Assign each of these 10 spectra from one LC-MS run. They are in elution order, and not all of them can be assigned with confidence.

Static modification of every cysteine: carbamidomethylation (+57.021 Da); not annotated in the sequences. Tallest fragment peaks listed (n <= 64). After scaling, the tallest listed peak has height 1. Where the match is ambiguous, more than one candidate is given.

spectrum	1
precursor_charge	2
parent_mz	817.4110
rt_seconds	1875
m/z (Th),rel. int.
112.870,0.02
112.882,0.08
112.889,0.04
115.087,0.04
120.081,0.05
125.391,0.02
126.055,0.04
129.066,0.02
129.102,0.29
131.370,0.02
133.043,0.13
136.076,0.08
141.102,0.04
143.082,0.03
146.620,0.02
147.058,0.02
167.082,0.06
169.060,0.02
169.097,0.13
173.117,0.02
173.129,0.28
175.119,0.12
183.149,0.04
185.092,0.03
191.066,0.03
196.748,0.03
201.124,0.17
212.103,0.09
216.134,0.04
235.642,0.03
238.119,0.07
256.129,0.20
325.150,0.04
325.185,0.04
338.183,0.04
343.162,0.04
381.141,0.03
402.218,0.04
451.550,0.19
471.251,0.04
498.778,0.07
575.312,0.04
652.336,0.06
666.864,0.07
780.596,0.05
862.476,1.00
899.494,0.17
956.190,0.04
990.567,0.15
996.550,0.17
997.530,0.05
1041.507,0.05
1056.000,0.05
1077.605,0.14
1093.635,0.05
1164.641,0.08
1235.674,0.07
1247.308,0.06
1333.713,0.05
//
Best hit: (ac)-GDSPASSKPISINYR - very strong
Elemental formula: C70H112N20O25; Bond coverage: 9 of 14
Fragment matches: y1 (175.12); y2 (338.18); y5 (652.34); y7 (862.48); y8 (990.57); y9 (1077.61); y10 (1164.64); y11 (1235.67); y12^2 (666.86); b4-H2O (381.14); internal-SPA-H2O (238.12); internal-SPA (256.13); internal-SPAS (343.16); imm(Y) (136.08)

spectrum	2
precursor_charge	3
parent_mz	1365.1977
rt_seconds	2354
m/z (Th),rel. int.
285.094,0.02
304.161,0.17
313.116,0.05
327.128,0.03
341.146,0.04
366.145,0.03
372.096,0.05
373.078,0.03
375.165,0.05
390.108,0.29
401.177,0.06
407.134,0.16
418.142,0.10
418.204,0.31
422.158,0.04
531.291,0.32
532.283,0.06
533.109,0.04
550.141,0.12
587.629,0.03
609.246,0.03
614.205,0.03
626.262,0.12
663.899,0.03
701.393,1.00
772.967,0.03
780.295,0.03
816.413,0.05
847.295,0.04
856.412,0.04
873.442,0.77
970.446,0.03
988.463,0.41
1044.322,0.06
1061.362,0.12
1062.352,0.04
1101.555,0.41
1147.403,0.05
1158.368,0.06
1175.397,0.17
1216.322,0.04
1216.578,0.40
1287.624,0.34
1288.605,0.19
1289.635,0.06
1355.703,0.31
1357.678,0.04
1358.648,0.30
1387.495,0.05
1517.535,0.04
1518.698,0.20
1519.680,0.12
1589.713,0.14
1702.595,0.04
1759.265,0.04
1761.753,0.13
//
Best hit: CDNCPYNHNPDQADTDNN(deam)GEGDACAADIDGDGILNER - weak or CDNCPYNHNPDQ(deam)ADTDNNGEGDACAADIDGDGILNER - very weak or CDNCPYNHNPDQADTDN(deam)NGEGDACAADIDGDGILNER - very weak
Fragment matches, assuming the first: y2 (304.16); y3 (418.20); y4 (531.29); y6 (701.39); y7 (816.41); y8 (873.44); y9 (988.46); y10 (1101.56); y11 (1216.58); y12 (1287.62); y13 (1358.65); y14 (1518.70); y15 (1589.71); y17 (1761.75); b3 (390.11); b4 (550.14); b8 (1061.36); b9 (1175.40); b11 (1387.50); y3-NH3 (401.18); y8-NH3 (856.41); y9-H2O (970.45); b3-H2O (372.10); b3-NH3 (373.08); b4-NH3 (533.11); b8-NH3 (1044.32); b9-NH3 (1158.37); a9 (1147.40); internal-NPD (327.13); internal-PDQ (341.15); internal-PYN (375.17); internal-DACA (418.14)

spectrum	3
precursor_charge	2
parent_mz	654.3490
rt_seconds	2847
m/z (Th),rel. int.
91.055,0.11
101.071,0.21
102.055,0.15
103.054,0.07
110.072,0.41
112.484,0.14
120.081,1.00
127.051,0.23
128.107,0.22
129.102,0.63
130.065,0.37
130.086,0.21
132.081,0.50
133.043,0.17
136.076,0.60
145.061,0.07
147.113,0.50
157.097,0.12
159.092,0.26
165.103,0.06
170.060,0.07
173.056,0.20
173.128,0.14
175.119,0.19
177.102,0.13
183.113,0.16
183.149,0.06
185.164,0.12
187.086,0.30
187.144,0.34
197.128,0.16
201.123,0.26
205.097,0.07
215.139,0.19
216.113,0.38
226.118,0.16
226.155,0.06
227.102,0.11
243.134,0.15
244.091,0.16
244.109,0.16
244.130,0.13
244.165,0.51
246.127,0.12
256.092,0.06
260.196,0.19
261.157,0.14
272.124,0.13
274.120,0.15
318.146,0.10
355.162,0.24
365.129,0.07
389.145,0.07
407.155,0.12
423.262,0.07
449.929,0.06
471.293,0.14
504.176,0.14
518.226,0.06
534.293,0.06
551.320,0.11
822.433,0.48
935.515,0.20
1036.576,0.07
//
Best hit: N(deam)GVTLGVDQYLK - very strong
Elemental formula: C58H94N14O20; Bond coverage: 8 of 11
Fragment matches: y1 (147.11); y2 (260.20); y3 (423.26); y4 (551.32); y7 (822.43); y8 (935.52); y9 (1036.58); b2 (173.06); b3 (272.12); y1-H2O (129.10); y1-NH3 (130.09); y4-NH3 (534.29); b4-H2O (355.16); a2 (145.06); a3 (244.13); internal-DQY (407.16); imm(Q) (101.07); imm(Y) (136.08)

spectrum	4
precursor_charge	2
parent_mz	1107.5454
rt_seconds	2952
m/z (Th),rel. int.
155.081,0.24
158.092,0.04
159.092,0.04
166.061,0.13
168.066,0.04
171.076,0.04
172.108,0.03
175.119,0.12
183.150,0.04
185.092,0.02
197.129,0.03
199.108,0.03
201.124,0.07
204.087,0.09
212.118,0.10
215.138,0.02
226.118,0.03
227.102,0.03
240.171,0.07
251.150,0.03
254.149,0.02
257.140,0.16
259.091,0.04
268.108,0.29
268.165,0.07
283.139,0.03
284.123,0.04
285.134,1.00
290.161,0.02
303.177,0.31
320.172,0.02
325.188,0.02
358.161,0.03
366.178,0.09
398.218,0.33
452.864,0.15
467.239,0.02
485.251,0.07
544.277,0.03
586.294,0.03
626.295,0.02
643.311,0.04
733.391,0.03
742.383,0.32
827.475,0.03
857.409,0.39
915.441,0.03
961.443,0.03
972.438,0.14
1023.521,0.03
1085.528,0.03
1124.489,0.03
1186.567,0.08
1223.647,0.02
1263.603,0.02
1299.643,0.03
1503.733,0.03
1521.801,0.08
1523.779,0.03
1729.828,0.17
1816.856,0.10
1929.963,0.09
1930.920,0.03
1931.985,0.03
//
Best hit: FHISPEGFLTIN(deam)DVGPADAGR - very strong
Elemental formula: C99H148N26O32; Bond coverage: 14 of 20
Fragment matches: y1 (175.12); y3 (303.18); y6 (586.29); y7 (643.31); y8 (742.38); y9 (857.41); y10 (972.44); y11 (1085.53); y12 (1186.57); y13 (1299.64); y15 (1503.73); y17 (1729.83); y18 (1816.86); y19 (1929.96); b2 (285.13); b3 (398.22); b4 (485.25); b8 (915.44); y1-NH3 (158.09); y7-NH3 (626.30); b4-H2O (467.24); a2 (257.14); internal-GP (155.08); internal-SP (185.09); internal-LT-H2O (197.13); internal-PE-CO (199.11); internal-IS (201.12); internal-LT (215.14); internal-GPA (226.12); internal-PE (227.10); internal-HI (251.15); internal-VGP (254.15); internal-PEG (284.12); internal-VGPA (325.19); internal-PEGFL (544.28)

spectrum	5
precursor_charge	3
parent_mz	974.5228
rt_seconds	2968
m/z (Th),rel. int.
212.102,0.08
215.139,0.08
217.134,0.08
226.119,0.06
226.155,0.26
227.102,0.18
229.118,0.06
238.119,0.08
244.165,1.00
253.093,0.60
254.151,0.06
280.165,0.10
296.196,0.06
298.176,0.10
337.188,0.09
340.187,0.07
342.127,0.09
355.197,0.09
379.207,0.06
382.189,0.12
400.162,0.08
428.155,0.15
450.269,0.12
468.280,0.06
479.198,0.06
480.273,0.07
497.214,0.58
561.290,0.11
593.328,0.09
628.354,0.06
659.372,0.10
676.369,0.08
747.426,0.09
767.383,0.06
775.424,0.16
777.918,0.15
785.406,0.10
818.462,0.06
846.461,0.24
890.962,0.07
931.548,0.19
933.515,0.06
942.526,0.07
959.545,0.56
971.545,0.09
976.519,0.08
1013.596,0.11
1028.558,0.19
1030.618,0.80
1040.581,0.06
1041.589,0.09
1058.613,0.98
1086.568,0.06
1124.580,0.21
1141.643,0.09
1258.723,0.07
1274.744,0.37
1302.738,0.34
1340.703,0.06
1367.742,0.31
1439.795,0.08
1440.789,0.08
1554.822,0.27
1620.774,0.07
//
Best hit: RPLFNFALVPFHDPEIGPVTITTDPK - very strong
Elemental formula: C138H209N33O37; Bond coverage: 13 of 25
Fragment matches: y2 (244.17); y5 (561.29); y9 (971.55); y10 (1028.56); y11 (1141.64); y13 (1367.74); b5 (628.35); b6 (775.42); b7 (846.46); b8 (959.55); b8^2 (480.27); b9 (1058.61); b11 (1302.74); b12 (1439.80); b13 (1554.82); b13^2 (777.92); b15^2 (890.96); y2-H2O (226.16); b6-H2O^2 (379.21); b8-NH3 (942.53); b9-NH3 (1041.59); a6 (747.43); a7 (818.46); a8 (931.55); a9 (1030.62); a11 (1274.74); internal-TI (215.14); internal-PE (227.10); internal-HD (253.09); internal-GPV (254.15); internal-PVT-H2O (280.17); internal-PVT (298.18); internal-PEI (340.19); internal-DPE (342.13); internal-GPVT (355.20); internal-PFH (382.19); internal-FHD (400.16); internal-PFHD (497.21); internal-PEIGPV (593.33); b12+i (1440.79)

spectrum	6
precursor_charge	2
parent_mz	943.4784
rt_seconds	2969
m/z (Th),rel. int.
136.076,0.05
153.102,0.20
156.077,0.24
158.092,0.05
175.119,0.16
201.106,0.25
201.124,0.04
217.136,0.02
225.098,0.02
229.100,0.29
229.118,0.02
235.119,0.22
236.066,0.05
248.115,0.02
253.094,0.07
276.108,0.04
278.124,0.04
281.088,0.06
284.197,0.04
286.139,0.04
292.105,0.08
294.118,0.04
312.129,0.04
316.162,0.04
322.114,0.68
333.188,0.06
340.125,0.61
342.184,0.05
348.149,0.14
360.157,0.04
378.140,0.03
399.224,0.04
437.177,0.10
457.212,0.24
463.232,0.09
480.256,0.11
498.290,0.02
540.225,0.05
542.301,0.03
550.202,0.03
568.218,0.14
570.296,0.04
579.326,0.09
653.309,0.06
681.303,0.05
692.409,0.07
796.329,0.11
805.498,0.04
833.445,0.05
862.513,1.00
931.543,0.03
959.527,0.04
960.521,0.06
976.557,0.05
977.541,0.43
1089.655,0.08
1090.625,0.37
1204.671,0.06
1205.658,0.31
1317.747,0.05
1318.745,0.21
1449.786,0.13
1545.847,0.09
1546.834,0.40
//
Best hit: SDHPMIDIN(deam)GIIVFGTR - very strong
Elemental formula: C83H132N22O26S; Bond coverage: 13 of 16
Fragment matches: y1 (175.12); y3 (333.19); y4 (480.26); y5 (579.33); y6 (692.41); y7 (805.50); y8 (862.51); y9 (977.54); y10 (1090.63); y11 (1205.66); y12 (1318.75); y13 (1449.79); y14 (1546.83); b3 (340.13); b4 (437.18); b5 (568.22); b6 (681.30); b7 (796.33); y1-NH3 (158.09); y3-NH3 (316.16); y4-NH3 (463.23); y9-H2O (959.53); y9-NH3 (960.52); y15-H2O^2 (833.45); b3-H2O (322.11); b5-H2O (550.20); a3 (312.13); a5 (540.23); a6 (653.31); internal-PM-CO (201.11); internal-ID-CO (201.12); internal-DH-CO (225.10); internal-PM (229.10); internal-ID (229.12); internal-HP (235.12); internal-DH (253.09); internal-GII (284.20); internal-IN(deam)G (286.14); internal-PMI (342.18); internal-MID (360.16); internal-IN(deam)GI (399.22); internal-PMID (457.21); internal-PMIDI (570.30)

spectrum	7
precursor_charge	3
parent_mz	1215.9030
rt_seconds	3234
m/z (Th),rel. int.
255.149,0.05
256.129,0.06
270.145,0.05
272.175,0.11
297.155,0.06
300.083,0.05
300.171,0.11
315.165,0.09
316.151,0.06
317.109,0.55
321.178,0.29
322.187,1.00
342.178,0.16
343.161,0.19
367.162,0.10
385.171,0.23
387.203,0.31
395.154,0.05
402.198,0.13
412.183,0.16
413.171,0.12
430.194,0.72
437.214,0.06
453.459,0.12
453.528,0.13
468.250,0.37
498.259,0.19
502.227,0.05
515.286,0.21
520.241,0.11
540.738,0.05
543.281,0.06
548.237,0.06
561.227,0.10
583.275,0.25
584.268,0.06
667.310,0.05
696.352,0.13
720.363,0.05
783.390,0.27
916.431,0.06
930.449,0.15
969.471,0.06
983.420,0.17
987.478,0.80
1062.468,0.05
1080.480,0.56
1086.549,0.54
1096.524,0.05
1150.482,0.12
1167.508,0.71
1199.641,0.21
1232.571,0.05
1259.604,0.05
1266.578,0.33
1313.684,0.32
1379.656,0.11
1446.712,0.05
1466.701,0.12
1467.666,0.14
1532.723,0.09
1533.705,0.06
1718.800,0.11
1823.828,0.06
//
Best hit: SLWIGYSFLMHTAAGDEGGGQSLVSPGSCLEDFR as its M+1 isotope - strong
Elemental formula: C160H238N42O52S2; Bond coverage: 10 of 33
Fragment matches: y2 (322.19); y3 (437.21); y8 (983.42); y9 (1080.48); y9^2 (540.74); y10 (1167.51); y10^2 (584.27); y11 (1266.58); y12 (1379.66); y13 (1466.70); b3 (387.20); b6 (720.36); y4-H2O (548.24); y9-H2O (1062.47); y10-NH3 (1150.48)

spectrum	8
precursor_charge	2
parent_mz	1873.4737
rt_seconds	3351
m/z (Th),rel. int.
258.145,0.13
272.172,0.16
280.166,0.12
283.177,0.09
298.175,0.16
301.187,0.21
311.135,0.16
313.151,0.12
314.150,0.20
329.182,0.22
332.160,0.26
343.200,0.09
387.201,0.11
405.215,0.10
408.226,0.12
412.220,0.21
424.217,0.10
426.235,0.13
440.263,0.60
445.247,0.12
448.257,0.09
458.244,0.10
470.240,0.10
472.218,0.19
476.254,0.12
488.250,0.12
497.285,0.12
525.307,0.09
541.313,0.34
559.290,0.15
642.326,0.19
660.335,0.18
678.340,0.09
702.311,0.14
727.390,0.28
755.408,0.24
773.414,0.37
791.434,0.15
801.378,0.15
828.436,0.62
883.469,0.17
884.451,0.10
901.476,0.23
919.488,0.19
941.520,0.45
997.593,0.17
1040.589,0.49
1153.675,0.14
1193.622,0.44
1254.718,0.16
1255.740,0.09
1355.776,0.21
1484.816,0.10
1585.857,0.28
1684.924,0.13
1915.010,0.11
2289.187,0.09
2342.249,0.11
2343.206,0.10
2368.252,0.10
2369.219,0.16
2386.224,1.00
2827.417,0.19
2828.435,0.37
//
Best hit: ATGVFTTLQPGSSIPPYNTEVTETTIVITWTPAPR - very strong
Elemental formula: C170H265N41O54; Bond coverage: 21 of 34
Fragment matches: y2 (272.17); y4 (440.26); y5 (541.31); y6 (727.39); y7 (828.44); y8 (941.52); y9 (1040.59); y10 (1153.68); y11 (1254.72); y12 (1355.78); y13 (1484.82); y14 (1585.86); y15 (1684.92); y17 (1915.01); y20 (2289.19); y21 (2386.22); y21^2 (1193.62); y26 (2827.42); b4 (329.18); b5 (476.25); b7 (678.34); b8 (791.43); b9 (919.49); y21-H2O (2368.25); y21-NH3 (2369.22); b5-H2O (458.24); b6-H2O (559.29); b7-H2O (660.34); b8-H2O (773.41); b9-H2O (901.48); a4 (301.19); a5 (448.26); internal-TGV (258.15); internal-SIP-H2O (280.17); internal-SIP (298.18); internal-TLQ (343.20); internal-TGVF (405.22); internal-PPYN (472.22); internal-PPYNTE (702.31); y26+i (2828.44)

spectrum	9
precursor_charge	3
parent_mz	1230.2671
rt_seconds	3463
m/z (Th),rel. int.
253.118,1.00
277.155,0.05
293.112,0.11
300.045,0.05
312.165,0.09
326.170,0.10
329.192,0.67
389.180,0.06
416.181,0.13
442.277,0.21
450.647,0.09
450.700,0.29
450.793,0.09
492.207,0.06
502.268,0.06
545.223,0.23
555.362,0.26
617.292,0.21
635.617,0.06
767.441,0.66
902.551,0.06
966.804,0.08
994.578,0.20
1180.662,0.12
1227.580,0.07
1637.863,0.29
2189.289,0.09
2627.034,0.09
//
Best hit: (ac)-VEYELSEEGDEPQYLDLPSTATSVNIPDLLPGR - weak
Fragment matches: y3 (329.19); y4 (442.28); y5 (555.36); y7 (767.44); y9 (994.58); y11 (1180.66); y16 (1637.86); y3-NH3 (312.17); b2-H2O (253.12); b3-H2O (416.18); b4-H2O (545.22); internal-YL (277.16); internal-EY (293.11); internal-DLP (326.17); internal-PQY (389.18); internal-PQYL (502.27); internal-PQYLD (617.29)

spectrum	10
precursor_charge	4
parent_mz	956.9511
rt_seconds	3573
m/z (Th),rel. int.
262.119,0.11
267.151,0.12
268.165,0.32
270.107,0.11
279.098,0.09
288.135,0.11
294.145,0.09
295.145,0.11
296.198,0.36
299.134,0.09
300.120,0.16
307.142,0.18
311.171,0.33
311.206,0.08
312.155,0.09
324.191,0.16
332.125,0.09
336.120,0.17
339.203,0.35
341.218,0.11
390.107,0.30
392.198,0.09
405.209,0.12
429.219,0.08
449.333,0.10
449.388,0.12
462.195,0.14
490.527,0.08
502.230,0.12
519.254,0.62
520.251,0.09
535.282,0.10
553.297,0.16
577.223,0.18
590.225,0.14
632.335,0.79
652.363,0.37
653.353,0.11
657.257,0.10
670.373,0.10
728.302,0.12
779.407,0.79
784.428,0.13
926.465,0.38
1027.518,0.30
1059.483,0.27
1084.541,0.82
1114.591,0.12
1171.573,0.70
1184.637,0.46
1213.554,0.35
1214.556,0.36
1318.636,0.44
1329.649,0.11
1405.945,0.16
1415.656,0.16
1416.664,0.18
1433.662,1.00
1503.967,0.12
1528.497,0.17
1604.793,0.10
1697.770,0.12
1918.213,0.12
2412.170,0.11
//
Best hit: ELVQTVNCDPGLAVGYDEFNAVDFSGTFFINTER - strong
Elemental formula: C170H250N42O57S; Bond coverage: 15 of 33
Fragment matches: y3 (405.21); y4 (519.25); y5 (632.34); y6 (779.41); y7 (926.47); y8 (1027.52); y9 (1084.54); y10 (1171.57); y11 (1318.64); y12 (1433.66); y21^2 (1214.56); b6 (670.37); b7 (784.43); b9 (1059.48); b11 (1213.55); y4-NH3 (502.23); y12-H2O (1415.66); y12-NH3 (1416.66); b3-H2O (324.19); b5-H2O (553.30); b6-H2O (652.36); b6-NH3 (653.35); internal-FN (262.12); internal-FF-CO (267.15); internal-PGL (268.17); internal-DPG (270.11); internal-YD (279.10); internal-FF (295.15); internal-GYD (336.12); internal-PGLA (339.20); internal-LVQ (341.22); internal-NCD (390.11); internal-EFNA (462.20)

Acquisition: The sample is from Homo sapiens. Sample details: health: Merkel cell carcinoma; material: extracellular vesicles (exosomes) from cell culture; strain: MCC13. Digest: trypsin. The experiment used HCD for fragmentation.